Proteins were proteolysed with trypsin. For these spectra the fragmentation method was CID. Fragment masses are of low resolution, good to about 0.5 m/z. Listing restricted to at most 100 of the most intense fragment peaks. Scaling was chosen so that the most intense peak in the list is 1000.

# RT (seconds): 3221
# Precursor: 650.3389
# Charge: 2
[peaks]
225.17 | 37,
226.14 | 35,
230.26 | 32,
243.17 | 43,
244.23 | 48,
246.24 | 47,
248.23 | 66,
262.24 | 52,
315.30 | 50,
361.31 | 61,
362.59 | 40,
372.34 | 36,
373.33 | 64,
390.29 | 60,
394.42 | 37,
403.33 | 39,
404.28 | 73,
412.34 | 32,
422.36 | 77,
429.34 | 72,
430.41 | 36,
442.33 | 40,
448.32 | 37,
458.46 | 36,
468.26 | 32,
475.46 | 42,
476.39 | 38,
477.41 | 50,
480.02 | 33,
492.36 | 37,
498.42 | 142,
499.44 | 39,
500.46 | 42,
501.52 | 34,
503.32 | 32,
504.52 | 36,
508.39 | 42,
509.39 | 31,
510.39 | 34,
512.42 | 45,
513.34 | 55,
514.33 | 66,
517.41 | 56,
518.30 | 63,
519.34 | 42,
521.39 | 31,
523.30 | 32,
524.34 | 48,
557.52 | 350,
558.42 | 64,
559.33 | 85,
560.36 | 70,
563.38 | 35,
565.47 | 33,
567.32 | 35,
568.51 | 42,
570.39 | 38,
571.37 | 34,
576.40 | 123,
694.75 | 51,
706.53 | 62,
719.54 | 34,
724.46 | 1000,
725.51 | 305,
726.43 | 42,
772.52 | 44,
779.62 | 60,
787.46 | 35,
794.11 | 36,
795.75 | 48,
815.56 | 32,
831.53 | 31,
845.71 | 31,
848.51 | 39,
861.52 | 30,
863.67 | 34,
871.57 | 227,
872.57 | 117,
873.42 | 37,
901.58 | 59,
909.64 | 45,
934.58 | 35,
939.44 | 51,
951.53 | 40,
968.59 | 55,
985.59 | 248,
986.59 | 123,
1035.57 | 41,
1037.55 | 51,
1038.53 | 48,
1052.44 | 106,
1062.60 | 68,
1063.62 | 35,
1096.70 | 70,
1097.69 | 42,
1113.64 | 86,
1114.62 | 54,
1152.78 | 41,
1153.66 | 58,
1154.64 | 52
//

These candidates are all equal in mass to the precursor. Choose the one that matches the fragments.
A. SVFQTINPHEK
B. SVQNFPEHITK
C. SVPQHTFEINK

B fits best. The matched b and y ions number 6 for A, 15 for B and 6 for C.

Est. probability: 0.99
Assigned peaks:
- 230.26: y2-H2O
- 248.23: y2
- 315.30: b3
- 361.31: y3
- 412.34: b4-NH3
- 429.34: b4
- 498.42: y4
- 499.44: y4 M+1
- 557.52: y9++
- 559.33: b5-NH3
- 576.40: b5
- 724.46: y6
- 725.51: y6 M+1
- 871.57: y7
- 872.57: y7 M+1
- 939.44: b8
- 968.59: y8-NH3
- 985.59: y8
- 986.59: y8 M+1
- 1035.57: b9-NH3
- 1052.44: b9
- 1113.64: y9
- 1114.62: y9 M+1
- 1153.66: b10
- 1154.64: b10 M+1